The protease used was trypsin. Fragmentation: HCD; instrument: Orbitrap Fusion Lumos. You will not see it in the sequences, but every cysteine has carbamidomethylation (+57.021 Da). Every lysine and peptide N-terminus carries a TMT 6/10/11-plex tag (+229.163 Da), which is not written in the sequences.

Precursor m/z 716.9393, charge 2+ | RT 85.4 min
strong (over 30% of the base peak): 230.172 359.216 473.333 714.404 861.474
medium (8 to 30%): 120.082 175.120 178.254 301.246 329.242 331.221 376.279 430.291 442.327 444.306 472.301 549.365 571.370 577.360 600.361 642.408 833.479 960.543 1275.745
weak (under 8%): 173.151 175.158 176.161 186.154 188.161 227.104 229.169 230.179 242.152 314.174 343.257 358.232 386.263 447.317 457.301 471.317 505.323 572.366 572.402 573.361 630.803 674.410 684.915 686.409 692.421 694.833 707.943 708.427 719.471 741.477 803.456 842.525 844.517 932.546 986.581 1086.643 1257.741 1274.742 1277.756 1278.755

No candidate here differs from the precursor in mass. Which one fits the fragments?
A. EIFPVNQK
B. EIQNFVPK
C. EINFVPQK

B, that is, EIQNFVPK.

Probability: 99%
Explained peaks:
120.082	F immonium
230.172	whole tag
242.152	internal IQ
331.221	a1
359.216	b1
376.279	y1
444.306	a2
472.301	b2
473.333	y2
572.366	a3
572.402	y3
600.361	b3
686.409	a4
708.427	p-NH3^2
714.404	b4
719.471	y4
833.479	a5
861.474	b5
932.546	a6
960.543	b6